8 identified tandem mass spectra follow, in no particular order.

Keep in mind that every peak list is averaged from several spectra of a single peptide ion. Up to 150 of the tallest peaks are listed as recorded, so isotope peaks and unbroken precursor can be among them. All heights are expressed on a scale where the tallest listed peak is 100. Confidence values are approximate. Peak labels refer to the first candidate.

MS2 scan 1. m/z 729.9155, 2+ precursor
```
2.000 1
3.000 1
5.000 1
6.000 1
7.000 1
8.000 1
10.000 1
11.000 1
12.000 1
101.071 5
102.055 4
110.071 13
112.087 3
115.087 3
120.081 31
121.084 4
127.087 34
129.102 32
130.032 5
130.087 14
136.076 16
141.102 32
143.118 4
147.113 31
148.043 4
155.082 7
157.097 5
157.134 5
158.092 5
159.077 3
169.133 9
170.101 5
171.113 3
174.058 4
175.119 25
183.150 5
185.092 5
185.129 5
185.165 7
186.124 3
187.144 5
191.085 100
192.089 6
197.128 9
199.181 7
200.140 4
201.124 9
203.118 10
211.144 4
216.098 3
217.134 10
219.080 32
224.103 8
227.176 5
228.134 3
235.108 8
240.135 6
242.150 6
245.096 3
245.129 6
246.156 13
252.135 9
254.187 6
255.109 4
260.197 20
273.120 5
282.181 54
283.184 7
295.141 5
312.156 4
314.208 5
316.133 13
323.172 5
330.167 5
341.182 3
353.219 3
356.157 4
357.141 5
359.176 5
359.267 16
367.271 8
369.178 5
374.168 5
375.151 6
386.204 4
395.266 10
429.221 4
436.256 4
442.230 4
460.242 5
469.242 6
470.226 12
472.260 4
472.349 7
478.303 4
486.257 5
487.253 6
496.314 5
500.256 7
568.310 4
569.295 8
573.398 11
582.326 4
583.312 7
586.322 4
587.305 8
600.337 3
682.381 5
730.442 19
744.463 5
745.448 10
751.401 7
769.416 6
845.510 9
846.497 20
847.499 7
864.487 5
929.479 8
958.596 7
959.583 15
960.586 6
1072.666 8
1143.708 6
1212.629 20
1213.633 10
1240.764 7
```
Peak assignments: 129.10 (y1-H2O+), 130.09 (y1-NH3+), 147.11 (y1+), 155.08 (b2-CH4SO+), 191.09 (a2+), 192.09 (a2+ isotope), 219.08 (b2+), 240.14 (int. APA), 252.14 (b3-CH4SO+), 260.20 (y2+), 282.18 (int. PAL), 283.18 (int. PAL isotope), 312.16 (int. N(+0.98)TI-H2O), 314.21 (int. TIV), 316.13 (b3+), 323.17 (b4-CH4SO+), 330.17 (int. N(+0.98)TI), 353.22 (int. APAL), 359.27 (y3+), 375.15 (int. TGN(+0.98)T), 395.27 (int. PALL), 436.26 (b5-CH4SO+), 472.26 (a5+), 472.35 (y4+), 496.31 (int. PALLT), 500.26 (b5+), 573.40 (y5+), 745.45 (y7+), 846.50 (y8+), 847.50 (y8+ isotope), 959.58 (y9+), 960.59 (y9+ isotope), 1072.67 (y10+), 1143.71 (y11+), 1240.76 (y12+)
Peptide call: M(+15.99)APALLTGN(+0.98)TIVIK
Est. probability: 0.99

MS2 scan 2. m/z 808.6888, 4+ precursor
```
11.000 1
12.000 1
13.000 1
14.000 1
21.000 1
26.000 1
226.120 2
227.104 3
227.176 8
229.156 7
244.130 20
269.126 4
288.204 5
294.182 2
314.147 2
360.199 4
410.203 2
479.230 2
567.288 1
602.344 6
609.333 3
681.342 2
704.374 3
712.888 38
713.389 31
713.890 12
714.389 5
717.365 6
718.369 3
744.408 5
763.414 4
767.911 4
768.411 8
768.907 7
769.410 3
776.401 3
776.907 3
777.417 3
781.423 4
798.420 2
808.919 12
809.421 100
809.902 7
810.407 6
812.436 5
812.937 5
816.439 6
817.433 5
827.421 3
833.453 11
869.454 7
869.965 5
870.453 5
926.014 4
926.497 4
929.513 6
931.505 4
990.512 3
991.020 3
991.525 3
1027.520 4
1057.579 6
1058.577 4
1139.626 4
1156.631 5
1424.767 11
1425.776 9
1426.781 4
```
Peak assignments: 226.12 (int. QP), 227.18 (b2+), 269.13 (int. PGN), 314.15 (int. NAQ), 360.20 (y3+), 602.34 (y5+), 609.33 (int. PGNVQL), 704.37 (y13-NH3++), 712.89 (y13++), 713.39 (y13++ isotope), 713.89 (y13++ 2nd isotope), 714.39 (y13++ 3rd isotope), 717.37 (y6+), 718.37 (y6+ isotope), 767.91 (y14-H2O++), 768.41 (y14-NH3++), 768.91 (y14-NH3++ isotope), 769.41 (y14-NH3++ 2nd isotope), 798.42 (y7-H2O+), 812.44 (y15++), 812.94 (y15++ isotope), 816.44 (y7+), 817.43 (y7+ isotope), 869.45 (y16++), 869.97 (y16++ isotope), 870.45 (y16++ 2nd isotope), 926.01 (y17++), 929.51 (y8+), 990.51 (y18++), 991.02 (y18++ isotope), 991.53 (y18++ 2nd isotope), 1057.58 (y9+), 1058.58 (y9+ isotope), 1139.63 (b11+), 1156.63 (y10+), 1424.77 (y13+), 1425.78 (y13+ isotope), 1426.78 (y13+ 2nd isotope)
Peptide call: LLLTNPLGSTELELNAQPGNVQLVDNKGQR
Est. probability: 0.90

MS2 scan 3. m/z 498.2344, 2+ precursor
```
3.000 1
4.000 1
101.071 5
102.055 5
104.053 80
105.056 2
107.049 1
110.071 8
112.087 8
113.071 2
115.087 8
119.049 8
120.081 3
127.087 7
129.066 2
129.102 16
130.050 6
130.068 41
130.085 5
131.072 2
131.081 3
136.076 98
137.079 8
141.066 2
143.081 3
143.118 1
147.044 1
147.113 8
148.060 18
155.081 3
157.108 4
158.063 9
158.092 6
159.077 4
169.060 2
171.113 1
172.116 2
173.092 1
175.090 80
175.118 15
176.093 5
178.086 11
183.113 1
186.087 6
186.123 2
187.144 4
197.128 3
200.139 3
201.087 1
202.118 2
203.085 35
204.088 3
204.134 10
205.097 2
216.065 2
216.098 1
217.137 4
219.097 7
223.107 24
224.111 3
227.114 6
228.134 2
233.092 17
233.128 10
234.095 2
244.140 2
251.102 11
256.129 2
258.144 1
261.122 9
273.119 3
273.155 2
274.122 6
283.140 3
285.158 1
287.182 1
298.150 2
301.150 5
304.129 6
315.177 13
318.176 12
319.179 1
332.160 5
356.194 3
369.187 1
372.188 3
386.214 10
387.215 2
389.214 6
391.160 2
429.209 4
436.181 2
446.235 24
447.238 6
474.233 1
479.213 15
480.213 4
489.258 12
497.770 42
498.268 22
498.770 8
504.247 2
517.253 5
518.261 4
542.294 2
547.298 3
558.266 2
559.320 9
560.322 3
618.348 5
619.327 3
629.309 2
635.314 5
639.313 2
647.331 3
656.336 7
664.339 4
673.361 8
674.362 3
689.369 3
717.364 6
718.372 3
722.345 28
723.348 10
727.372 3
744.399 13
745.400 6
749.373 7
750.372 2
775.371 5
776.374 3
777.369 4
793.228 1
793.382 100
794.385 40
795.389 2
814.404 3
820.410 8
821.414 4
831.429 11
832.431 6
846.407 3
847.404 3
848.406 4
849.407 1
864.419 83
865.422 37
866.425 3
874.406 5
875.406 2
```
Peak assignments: 102.06 (Imm-E), 104.05 (Imm-M), 105.06 (Imm-M isotope), 112.09 (Imm-R-NH3), 115.09 (int. AA-CO), 130.05 (y1-H2O+), 131.08 (int. AS-CO), 136.08 (Imm-Y), 137.08 (Imm-Y isotope), 141.07 (int. AS-H2O), 143.08 (int. AA), 148.06 (y1+), 159.08 (int. AS), 175.09 (a2+), 176.09 (a2+ isotope), 201.09 (y2-H2O+), 203.09 (b2+), 204.09 (b2+ isotope), 219.10 (y2+), 233.13 (int. PY-CO), 244.14 (int. SR), 261.12 (int. PY), 274.12 (b3+), 315.18 (int. ASR), 332.16 (int. PYA), 386.21 (int. AASR), 387.22 (int. AASR isotope), 479.21 (y4+), 480.21 (y4+ isotope), 489.26 (a5+), 504.25 (int. SRPY), 517.25 (b5+), 518.26 (b5+ isotope), 635.31 (y5+), 722.35 (y6+), 723.35 (y6+ isotope), 749.37 (a7+), 750.37 (a7+ isotope), 775.37 (y7-H2O+), 776.37 (y7-H2O+ isotope), 777.37 (b7+), 793.38 (y7+), 794.39 (y7+ isotope), 795.39 (y7+ 2nd isotope), 820.41 (a8+), 821.41 (a8+ isotope), 846.41 (y8-H2O+), 847.40 (y8-H2O+ isotope), 848.41 (b8+), 849.41 (b8+ isotope), 864.42 (y8+), 865.42 (y8+ isotope), 866.43 (y8+ 2nd isotope)
Peptide call: MAASRPYAE
Est. probability: 0.99

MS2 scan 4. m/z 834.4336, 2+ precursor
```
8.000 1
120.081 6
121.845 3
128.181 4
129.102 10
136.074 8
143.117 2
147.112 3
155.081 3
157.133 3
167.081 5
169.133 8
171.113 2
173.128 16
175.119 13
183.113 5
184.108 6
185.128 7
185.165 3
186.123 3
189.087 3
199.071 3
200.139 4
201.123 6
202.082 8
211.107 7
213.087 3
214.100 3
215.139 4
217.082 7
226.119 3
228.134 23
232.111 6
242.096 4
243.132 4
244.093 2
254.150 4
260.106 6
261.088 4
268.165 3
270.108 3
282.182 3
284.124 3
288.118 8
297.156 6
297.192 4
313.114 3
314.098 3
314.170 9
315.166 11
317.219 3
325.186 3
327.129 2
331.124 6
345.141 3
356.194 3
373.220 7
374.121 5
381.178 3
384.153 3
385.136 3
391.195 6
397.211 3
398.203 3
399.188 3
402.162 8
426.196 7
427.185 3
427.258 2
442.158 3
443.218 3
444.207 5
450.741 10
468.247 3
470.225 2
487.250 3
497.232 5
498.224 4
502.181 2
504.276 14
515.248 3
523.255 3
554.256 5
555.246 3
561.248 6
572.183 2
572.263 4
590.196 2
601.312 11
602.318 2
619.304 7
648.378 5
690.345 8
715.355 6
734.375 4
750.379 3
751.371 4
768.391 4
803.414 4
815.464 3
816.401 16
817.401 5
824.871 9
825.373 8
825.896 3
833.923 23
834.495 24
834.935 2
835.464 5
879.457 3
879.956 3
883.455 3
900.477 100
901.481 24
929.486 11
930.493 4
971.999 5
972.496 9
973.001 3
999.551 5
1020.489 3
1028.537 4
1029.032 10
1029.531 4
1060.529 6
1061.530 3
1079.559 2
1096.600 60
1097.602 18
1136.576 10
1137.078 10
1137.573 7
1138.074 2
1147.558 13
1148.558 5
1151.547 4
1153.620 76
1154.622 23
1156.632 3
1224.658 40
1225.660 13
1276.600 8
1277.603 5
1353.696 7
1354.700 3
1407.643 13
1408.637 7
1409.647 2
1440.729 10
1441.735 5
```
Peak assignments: 155.08 (int. GP), 157.13 (int. LA-CO), 173.13 (int. IS-CO), 175.12 (y1+), 183.11 (int. IS-H2O), 185.13 (int. LA), 189.09 (int. SE-CO), 199.07 (int. SE-H2O), 200.14 (a2+), 201.12 (int. IS), 202.08 (int. NS), 211.11 (b2-NH3+), 217.08 (int. SE), 226.12 (int. AGP), 228.13 (b2+), 254.15 (int. GPV), 270.11 (int. SEA-H2O), 282.18 (int. PLA), 288.12 (int. SEA), 297.16 (b3-H2O+), 313.11 (int. NSE-H2O), 315.17 (b3+), 325.19 (int. AGPV), 331.12 (int. NSE), 345.14 (int. SEAG), 391.20 (y3+), 397.21 (int. PLAD), 402.16 (int. NSEA), 426.20 (b4-H2O+), 427.19 (b4-NH3+), 444.21 (b4+), 450.74 (y8++), 487.25 (y4-NH3+), 497.23 (b5-H2O+), 498.22 (b5-NH3+), 504.28 (y4+), 515.25 (b5+), 554.26 (b6-H2O+), 555.25 (b6-NH3+), 572.26 (b6+), 619.30 (y5+), 690.35 (y6+), 750.38 (b8-H2O+), 751.37 (b8-NH3+), 768.39 (b8+), 803.41 (y7+), 883.46 (y8-NH3+), 900.48 (y8+), 901.48 (y8+ isotope), 999.55 (y9+), 1079.56 (y10-NH3+), 1096.60 (y10+), 1097.60 (y10+ isotope), 1147.56 (b12-NH3+), 1148.56 (b12-NH3+ isotope), 1153.62 (y11+), 1154.62 (y11+ isotope), 1224.66 (y12+), 1225.66 (y12+ isotope), 1353.70 (y13+), 1354.70 (y13+ isotope), 1440.73 (y14+), 1441.74 (y14+ isotope)
Peptide call: LNSEAGPVPLADISER
Est. probability: 0.99

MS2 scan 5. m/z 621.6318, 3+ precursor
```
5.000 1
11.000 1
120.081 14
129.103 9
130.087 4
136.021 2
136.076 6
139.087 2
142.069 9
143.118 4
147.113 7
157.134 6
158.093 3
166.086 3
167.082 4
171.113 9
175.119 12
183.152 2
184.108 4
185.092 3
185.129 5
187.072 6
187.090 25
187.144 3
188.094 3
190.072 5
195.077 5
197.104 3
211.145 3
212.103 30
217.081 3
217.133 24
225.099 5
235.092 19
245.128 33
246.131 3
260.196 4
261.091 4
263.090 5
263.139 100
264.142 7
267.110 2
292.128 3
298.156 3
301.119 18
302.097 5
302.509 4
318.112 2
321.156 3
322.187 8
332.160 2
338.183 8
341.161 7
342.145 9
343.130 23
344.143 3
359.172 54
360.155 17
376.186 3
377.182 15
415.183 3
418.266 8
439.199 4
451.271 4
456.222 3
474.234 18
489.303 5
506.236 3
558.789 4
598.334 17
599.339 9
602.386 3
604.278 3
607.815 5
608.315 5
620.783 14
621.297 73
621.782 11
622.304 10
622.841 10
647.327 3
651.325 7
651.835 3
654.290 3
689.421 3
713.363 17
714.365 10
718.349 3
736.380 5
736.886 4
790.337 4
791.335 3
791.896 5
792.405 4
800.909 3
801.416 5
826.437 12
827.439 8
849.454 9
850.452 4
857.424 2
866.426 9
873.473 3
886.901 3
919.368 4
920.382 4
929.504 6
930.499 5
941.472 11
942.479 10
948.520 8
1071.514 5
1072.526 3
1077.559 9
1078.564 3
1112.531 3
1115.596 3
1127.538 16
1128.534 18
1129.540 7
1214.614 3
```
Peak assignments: 129.10 (y1-H2O+), 130.09 (y1-NH3+), 147.11 (y1+), 235.09 (a2+), 260.20 (y2+), 263.09 (b2+), 418.27 (y4+), 489.30 (y5+), 602.39 (y6+), 607.82 (y11++), 608.32 (y11++ isotope), 651.33 (y12++), 651.84 (y12++ isotope), 689.42 (y7+), 736.38 (y14++), 736.89 (y14++ isotope), 791.90 (y15-H2O++), 792.41 (y15-H2O++ isotope), 800.91 (y15++), 801.42 (y15++ isotope), 849.45 (y8+), 850.45 (y8+ isotope), 857.42 (y16-H2O++), 866.43 (y16++), 948.52 (y9+), 1077.56 (y10+), 1078.56 (y10+ isotope), 1214.61 (y11+)
Peptide call: MMEGISHEVC(+57.02)SLAGTLK
Est. probability: 0.90

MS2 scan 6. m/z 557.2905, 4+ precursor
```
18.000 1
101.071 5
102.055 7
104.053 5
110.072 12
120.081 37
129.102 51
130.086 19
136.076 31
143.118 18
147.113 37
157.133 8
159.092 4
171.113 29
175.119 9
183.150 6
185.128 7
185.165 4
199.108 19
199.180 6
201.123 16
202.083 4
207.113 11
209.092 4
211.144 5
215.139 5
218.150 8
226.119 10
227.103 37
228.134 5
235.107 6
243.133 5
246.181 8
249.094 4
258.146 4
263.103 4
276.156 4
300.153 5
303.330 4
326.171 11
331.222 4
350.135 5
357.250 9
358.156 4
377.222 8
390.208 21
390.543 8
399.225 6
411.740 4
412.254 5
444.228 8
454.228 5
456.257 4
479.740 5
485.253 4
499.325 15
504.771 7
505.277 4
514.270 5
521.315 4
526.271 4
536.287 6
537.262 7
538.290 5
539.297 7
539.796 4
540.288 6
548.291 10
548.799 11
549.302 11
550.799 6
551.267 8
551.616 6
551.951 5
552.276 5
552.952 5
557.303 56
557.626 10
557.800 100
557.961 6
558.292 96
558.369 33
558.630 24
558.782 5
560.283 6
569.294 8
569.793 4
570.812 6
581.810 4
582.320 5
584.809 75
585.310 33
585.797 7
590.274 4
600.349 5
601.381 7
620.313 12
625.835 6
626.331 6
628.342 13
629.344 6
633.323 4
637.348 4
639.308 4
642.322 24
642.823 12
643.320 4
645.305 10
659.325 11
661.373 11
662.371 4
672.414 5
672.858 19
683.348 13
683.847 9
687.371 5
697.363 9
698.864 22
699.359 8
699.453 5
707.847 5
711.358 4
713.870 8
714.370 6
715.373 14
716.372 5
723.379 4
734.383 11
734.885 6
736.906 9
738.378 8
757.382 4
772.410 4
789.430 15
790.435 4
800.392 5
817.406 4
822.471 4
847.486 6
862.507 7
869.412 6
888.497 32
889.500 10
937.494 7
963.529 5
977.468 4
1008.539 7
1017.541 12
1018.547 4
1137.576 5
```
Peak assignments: 102.06 (Imm-E), 120.08 (Imm-F), 129.10 (y1-H2O+), 130.09 (y1-NH3+), 136.08 (Imm-Y), 147.11 (y1+), 258.15 (y2-H2O+), 276.16 (y2+), 411.74 (y7++), 456.26 (b4+), 537.26 (b10-NH3++), 538.29 (y4+), 539.30 (b5-H2O+), 560.28 (y10-NH3++), 600.35 (a6+), 628.34 (b6+), 629.34 (b6+ isotope), 687.37 (a7+), 697.36 (b7-H2O+), 715.37 (b7+), 716.37 (b7+ isotope), 822.47 (y7+), 977.47 (b9+)
Peptide call: LRGETASFDIEANGKVYVEK
Est. probability: 0.90

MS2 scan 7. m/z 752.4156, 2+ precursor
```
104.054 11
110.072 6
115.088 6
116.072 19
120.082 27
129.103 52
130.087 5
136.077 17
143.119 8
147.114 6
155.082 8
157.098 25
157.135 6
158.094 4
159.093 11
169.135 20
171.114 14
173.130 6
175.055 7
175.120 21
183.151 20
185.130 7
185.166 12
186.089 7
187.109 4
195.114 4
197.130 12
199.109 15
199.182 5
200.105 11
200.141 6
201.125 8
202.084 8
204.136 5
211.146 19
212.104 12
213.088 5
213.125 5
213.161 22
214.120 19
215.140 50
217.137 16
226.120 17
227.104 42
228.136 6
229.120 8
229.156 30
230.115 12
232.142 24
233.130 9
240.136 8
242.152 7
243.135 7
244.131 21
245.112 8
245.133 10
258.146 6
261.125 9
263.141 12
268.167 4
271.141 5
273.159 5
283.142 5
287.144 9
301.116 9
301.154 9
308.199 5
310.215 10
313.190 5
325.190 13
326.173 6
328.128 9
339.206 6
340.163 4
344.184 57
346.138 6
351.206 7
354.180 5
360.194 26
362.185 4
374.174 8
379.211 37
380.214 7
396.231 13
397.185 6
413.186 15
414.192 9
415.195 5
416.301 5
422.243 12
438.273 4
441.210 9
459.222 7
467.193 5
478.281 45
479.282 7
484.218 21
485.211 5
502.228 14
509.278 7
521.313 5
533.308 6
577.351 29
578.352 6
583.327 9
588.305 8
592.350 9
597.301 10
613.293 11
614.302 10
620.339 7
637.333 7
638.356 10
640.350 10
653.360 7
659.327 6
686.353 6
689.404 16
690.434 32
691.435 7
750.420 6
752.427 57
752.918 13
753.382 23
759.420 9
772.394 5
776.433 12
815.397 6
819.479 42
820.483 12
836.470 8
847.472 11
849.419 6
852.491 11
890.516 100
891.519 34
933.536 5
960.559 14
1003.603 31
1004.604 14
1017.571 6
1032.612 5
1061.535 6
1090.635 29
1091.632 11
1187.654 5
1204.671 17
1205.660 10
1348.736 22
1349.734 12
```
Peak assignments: 104.05 (Imm-M), 120.08 (Imm-F), 129.10 (y1-H2O+), 130.09 (y1-NH3+), 147.11 (y1+), 187.11 (y2-NH3+), 204.14 (y2+), 287.14 (b2+), 351.21 (y3+), 374.17 (b3+), 413.19 (b4-H2O+), 422.24 (y4+), 592.35 (y6+), 689.40 (y7+), 752.43 (precursor++), 752.92 (precursor++ isotope), 776.43 (y8+), 847.47 (y9+), 960.56 (y10+)
Peptide call: (+42.01)-MISGILASPGIAFGK
Est. probability: 0.90

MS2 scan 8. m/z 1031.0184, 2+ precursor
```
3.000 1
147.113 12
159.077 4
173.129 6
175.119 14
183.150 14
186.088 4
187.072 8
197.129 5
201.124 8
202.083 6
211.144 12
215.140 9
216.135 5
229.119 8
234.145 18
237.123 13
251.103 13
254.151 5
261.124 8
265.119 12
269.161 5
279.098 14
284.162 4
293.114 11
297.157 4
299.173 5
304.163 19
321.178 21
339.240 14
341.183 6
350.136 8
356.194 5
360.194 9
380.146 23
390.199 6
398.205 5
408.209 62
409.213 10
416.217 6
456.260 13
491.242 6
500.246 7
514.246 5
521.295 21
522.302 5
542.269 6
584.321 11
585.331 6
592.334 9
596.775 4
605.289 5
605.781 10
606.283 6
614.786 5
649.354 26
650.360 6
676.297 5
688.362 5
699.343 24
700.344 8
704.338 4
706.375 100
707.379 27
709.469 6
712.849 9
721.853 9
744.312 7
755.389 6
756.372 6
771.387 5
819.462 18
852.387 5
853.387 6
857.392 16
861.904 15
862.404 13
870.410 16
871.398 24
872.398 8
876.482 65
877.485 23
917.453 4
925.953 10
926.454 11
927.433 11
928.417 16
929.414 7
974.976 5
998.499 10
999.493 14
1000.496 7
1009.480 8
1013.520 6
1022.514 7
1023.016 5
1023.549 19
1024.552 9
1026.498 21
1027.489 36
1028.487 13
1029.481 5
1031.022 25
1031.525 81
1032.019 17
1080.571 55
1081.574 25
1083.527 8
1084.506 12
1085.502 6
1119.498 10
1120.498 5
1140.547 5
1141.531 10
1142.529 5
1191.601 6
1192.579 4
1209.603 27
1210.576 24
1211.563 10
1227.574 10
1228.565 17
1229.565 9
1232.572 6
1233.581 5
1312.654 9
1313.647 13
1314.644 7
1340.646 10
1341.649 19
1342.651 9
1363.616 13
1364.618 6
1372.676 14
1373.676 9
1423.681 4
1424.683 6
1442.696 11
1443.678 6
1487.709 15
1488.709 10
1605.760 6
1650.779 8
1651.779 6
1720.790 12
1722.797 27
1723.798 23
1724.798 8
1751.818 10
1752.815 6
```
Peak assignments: 175.12 (y1+), 183.15 (a2+), 211.14 (b2+), 304.16 (y2+), 339.24 (b3+), 744.31 (y6+), 853.39 (y14-NH3++), 857.39 (y7+), 861.90 (y14++), 862.40 (y14++ isotope), 925.95 (y15++), 926.45 (y15++ isotope), 1022.51 (precursor-NH3++), 1023.02 (precursor-NH3++ isotope), 1031.02 (precursor++), 1119.50 (y9+), 1120.50 (y9+ isotope), 1232.57 (y10+), 1233.58 (y10+ isotope), 1363.62 (y11+), 1364.62 (y11+ isotope), 1722.80 (y14+), 1723.80 (y14+ isotope), 1724.80 (y14+ 2nd isotope)
Peptide call: LPKPYVMLFDLHGMDER
Est. probability: 0.90

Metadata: The sample was obtained from Escherichia coli. Peptide fragmentation: HCD.